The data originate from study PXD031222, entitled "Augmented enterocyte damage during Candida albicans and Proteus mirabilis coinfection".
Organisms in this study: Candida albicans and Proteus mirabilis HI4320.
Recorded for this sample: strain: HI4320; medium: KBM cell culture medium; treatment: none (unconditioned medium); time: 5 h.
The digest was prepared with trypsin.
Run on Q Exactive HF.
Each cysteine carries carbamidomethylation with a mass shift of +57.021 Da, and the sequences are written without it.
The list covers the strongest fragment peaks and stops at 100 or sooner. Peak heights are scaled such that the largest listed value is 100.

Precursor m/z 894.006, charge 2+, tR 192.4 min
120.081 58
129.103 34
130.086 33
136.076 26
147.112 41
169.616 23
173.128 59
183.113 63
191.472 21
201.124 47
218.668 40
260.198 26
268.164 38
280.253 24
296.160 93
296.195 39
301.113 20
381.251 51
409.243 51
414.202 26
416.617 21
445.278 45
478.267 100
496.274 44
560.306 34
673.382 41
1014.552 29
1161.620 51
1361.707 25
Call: QALLSIFNNLLDNAIK
Confidence: 0.90
Modified residues: none
Explained intensity: 64%
Bonds covered: 7 of 15
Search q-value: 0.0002
From protein: histidine kinase (rssA, B4EYZ4)
Residues: 353-368
Taxon: Proteus mirabilis
Neutral mass: 1785.997 Da
Peak labels: 147.112 -> y1, 260.198 -> y2, 445.278 -> y4, 560.306 -> y5, 673.382 -> y6, 1014.552 -> y9, 1161.620 -> y10, 129.103 -> y1-H2O, 130.086 -> y1-NH3, 296.160 -> b3-NH3, 409.243 -> b4-NH3, 496.274 -> b5-NH3, 173.128 -> int LS-CO, 183.113 -> int LS-H2O, 201.124 -> int LS, 301.113 -> int DNA, 120.081 -> immonium F